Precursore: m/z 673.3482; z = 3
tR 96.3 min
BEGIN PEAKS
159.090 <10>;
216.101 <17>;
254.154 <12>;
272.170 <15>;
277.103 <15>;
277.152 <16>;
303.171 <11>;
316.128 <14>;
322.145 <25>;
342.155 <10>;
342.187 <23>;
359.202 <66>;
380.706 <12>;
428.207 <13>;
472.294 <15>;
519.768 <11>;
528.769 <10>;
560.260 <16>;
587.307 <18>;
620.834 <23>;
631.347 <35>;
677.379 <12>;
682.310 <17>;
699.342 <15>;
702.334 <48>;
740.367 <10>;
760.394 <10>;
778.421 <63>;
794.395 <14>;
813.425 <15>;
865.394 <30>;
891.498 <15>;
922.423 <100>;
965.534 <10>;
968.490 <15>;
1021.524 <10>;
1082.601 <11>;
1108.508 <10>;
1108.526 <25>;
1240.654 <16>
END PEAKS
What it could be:
1) QLGNQGTLWELFNTLQR	0.90
Formula: C90H140N26O27
Monoisotopic mass: 2017.0381 Da
Neutral mass: 2017.023 Da
Order not fixed by the main ion series: Q1-T7, L8-E10, N13-R17
Fragment ions: y5+ 631.347, y6+ 778.421, y7+ 891.498, b7+ 699.342, b11+ 1240.654, y6-H2O++ 380.706, b7-NH3+ 682.310, imm(W) 159.090

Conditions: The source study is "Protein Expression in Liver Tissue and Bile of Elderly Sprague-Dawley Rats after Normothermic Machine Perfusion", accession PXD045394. Taxonomy: Rattus norvegicus. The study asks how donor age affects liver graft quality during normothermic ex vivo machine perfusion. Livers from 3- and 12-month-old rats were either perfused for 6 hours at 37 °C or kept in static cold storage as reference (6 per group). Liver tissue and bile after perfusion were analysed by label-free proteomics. Digestion: trypsin. Mass spectrometer: impact II.